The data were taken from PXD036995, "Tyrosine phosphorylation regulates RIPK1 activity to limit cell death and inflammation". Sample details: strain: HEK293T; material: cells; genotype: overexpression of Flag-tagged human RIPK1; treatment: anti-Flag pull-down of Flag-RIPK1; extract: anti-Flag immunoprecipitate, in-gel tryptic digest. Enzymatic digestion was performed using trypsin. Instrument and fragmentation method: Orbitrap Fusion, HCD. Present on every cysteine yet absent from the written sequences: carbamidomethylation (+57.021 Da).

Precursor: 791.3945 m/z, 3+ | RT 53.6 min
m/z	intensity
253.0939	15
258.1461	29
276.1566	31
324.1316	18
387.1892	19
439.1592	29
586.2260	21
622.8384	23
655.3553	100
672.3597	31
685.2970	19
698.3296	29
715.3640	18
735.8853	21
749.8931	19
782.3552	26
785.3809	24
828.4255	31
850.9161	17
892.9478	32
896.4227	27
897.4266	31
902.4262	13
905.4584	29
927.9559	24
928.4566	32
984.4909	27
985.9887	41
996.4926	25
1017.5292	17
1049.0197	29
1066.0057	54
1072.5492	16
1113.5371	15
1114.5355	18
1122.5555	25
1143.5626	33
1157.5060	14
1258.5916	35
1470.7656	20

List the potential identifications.
KLCWEANPEARPTFPGIEEK
Confidence in the match: 99%

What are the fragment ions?
276.1566 is y2 +EK; 672.3597 is y6; 1017.5292 is y9 +PTF; 622.8384 is y11^2 +AR; 1470.7656 is y13 +PE; 735.8853 is y13^2; 828.4255 is y15^2 +AN; 892.9478 is y16^2 +E; 985.9887 is y17^2 +W; 1066.0057 is y18^2 +C; 1122.5555 is y19^2 +L; 902.4262 is b7; 850.9161 is b14^2; 927.9559 is b16^2 +PG; 984.4909 is b17^2 +I; 1049.0197 is b18^2 +E; 1113.5371 is b19^2 +E; 258.1461 is y2-H2O; 387.1892 is y3-H2O; 928.4566 is b16^2 M+1

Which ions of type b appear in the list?
b7, b14, b16, b17, b18 and b19.